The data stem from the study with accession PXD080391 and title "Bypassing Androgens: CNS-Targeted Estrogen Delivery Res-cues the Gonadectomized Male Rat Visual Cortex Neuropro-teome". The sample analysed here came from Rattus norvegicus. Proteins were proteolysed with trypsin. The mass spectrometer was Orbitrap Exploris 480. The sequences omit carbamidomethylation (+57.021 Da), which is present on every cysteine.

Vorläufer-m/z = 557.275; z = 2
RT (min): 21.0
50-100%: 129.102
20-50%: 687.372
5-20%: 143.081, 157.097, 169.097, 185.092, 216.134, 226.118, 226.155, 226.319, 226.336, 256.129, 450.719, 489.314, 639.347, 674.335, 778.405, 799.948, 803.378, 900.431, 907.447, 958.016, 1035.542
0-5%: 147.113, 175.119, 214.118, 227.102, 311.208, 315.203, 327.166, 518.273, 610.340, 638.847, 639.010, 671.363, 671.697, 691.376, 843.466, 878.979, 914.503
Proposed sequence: AAAPEEETPAK
Confidence: 99%
Other candidates: none in contention
Mods: none
Elemental formula: C47H76N12O19
Matched intensity: 47%
Explained peaks:
- y1-H2O+, 129.102
- y8++, 450.719
- b2+, 143.081
- y8+, 900.431
- y7+, 803.378
- y6+, 674.335
- y3+, 315.203
- y1+, 147.113
- b3+, 214.118
Probable second peptide in the scan: SKPSAASPKPGALKESSDKVSR (4+), giving y1+ 175.119, b2+ 216.134, y4+ 489.314, y6+ 691.376, y7+ 778.405, y8+ 907.447, y9+ 1035.542